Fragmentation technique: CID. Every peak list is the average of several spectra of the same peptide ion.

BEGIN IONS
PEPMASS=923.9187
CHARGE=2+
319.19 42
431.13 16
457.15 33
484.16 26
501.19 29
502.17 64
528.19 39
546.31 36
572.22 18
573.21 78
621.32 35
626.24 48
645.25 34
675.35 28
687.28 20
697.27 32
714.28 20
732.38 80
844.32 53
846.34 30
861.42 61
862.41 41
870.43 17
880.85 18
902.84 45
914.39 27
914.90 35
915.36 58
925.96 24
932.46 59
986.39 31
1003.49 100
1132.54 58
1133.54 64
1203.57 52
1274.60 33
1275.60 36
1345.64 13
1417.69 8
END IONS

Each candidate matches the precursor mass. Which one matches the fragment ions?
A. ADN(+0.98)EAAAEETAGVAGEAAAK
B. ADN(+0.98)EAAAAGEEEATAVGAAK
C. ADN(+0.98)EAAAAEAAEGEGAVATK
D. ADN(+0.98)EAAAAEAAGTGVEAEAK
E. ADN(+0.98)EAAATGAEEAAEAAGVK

(C)

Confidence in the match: 99%
Fragment assignments:
1003.49: y11
732.38: y8
573.21: b6
1133.54: y12 iso1
502.17: b5
861.42: y9
932.46: y10
1132.54: y12
915.36: b10
844.32: b9
1203.57: y13
626.24: b7-H2O
319.19: y3
862.41: y9 iso1
1275.60: y14 iso1
546.31: y6
914.90: precursor-H2O++
1274.60: y14
697.27: b8-H2O
986.39: b11
675.35: y7
484.16: b5-H2O
431.13: b4
1345.64: y15